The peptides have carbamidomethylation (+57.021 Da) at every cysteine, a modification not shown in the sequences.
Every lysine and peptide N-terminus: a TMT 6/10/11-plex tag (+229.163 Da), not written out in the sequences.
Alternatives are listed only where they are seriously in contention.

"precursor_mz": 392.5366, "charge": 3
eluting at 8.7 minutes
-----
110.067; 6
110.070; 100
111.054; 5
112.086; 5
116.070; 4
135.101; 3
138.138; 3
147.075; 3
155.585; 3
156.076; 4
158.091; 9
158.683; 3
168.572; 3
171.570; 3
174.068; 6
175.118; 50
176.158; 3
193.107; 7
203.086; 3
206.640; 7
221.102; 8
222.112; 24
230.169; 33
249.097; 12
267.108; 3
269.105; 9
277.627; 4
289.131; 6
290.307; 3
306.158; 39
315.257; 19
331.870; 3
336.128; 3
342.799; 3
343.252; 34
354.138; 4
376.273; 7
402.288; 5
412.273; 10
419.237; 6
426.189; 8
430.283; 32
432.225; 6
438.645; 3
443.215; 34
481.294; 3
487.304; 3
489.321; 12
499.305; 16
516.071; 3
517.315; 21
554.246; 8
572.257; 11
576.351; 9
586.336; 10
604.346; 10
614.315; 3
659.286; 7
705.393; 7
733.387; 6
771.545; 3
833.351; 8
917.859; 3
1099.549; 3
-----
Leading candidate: ISSSEHMR (0.99)
Intensity explained: 82%
Observed mass: 1174.588 Da
Peak assignments:
-----
110.067; 6 "none"
110.070; 100 "H immonium"
111.054; 5 "none"
112.086; 5 "R-NH3 immonium"
116.070; 4 "none"
135.101; 3 "none"
138.138; 3 "none"
147.075; 3 "none"
155.585; 3 "none"
156.076; 4 "none"
158.091; 9 "y_1-NH3"
158.683; 3 "none"
168.572; 3 "none"
171.570; 3 "none"
174.068; 6 "none"
175.118; 50 "y_1"
176.158; 3 "none"
193.107; 7 "none"
203.086; 3 "none"
206.640; 7 "none"
221.102; 8 "none"
222.112; 24 "y_3^2"
230.169; 33 "whole tag"
249.097; 12 "int(EH-H2O)"
267.108; 3 "int(EH)"
269.105; 9 "int(HM)"
277.627; 4 "y_4-H2O^2"
289.131; 6 "y_2-NH3"
290.307; 3 "none"
306.158; 39 "y_2"
315.257; 19 "a_1"
331.870; 3 "none"
336.128; 3 "int(SEH-H2O)"
342.799; 3 "none"
343.252; 34 "b_1"
354.138; 4 "int(SEH)"
376.273; 7 "none"
402.288; 5 "a_2"
412.273; 10 "b_2-H2O"
419.237; 6 "none"
426.189; 8 "y_3-NH3"
430.283; 32 "b_2"
432.225; 6 "none"
438.645; 3 "none"
443.215; 34 "y_3"
481.294; 3 "none"
487.304; 3 "none"
489.321; 12 "a_3"
499.305; 16 "b_3-H2O"
516.071; 3 "none"
517.315; 21 "b_3"
554.246; 8 "y_4-H2O"
572.257; 11 "y_4"
576.351; 9 "a_4"
586.336; 10 "b_4-H2O"
604.346; 10 "b_4"
614.315; 3 "none"
659.286; 7 "y_5"
705.393; 7 "a_5"
733.387; 6 "b_5"
771.545; 3 "none"
833.351; 8 "y_7"
917.859; 3 "none"
1099.549; 3 "none"
-----

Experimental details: Digest: trypsin. Fragmentation: HCD.